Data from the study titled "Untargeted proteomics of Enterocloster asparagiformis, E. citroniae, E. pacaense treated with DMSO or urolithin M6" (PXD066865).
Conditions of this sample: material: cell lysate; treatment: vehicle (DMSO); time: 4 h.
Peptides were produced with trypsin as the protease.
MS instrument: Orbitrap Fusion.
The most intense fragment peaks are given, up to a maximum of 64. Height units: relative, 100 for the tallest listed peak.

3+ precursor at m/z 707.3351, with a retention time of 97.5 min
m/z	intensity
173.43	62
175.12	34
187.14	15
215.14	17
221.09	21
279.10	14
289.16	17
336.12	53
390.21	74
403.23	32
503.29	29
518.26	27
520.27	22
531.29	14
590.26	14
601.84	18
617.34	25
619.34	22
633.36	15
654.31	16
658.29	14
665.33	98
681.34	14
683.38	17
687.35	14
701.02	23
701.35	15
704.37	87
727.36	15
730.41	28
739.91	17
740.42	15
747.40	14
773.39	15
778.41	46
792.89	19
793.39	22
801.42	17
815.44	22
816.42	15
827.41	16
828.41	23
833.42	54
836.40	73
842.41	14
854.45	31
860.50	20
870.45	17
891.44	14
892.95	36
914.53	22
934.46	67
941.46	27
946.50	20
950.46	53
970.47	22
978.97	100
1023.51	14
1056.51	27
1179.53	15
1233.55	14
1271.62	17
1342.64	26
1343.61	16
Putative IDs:
  YGDLSNQASKDYIFDVER [very high]
Chemical formula: C93H138N24O33
Theoretical neutral mass: 2118.9858 Da
Error: -1.1 ppm
Intensity explained: 44%
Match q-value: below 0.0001
Protein match: arginine--tRNA ligase (CLOSTASPAR_03633, C0D2Z3)
Observed mass: 2118.983 Da
Order not shown by the fragments: N6-Q7, S9-K10, V16-E17
Fragment matches: y1+ at 175.12 | b2+ at 221.09 | b3+ at 336.12 | y3+ at 403.23 | y4+ at 518.26 | b11++ at 590.26 | y5+ at 665.33 | y12-NH3++ at 727.36 | y6+ at 778.41 | y13++ at 792.89 | y13++ 13C at 793.39 | y14-H2O++ at 827.41 | y14++ at 836.40 | y15++ at 892.95 | y7+ at 941.46 | y16++ at 950.46 | y17-NH3++ at 970.47 | y17++ at 978.97 | y8+ at 1056.51 | b11+ at 1179.53 | y10+ at 1271.62 | y11+ at 1342.64
Probably co-isolated: YDKLLNLKVDYIGGDGQTESNITNR, charge 4, m/z 707.36; its peaks: b2+ at 279.10 | y2+ at 289.16 | y3+ at 390.21 | y4+ at 503.29 | b4+ at 520.27 | y5+ at 617.34 | b5+ at 633.36 | y6+ at 704.37 | y7+ at 833.42 | y8+ at 934.46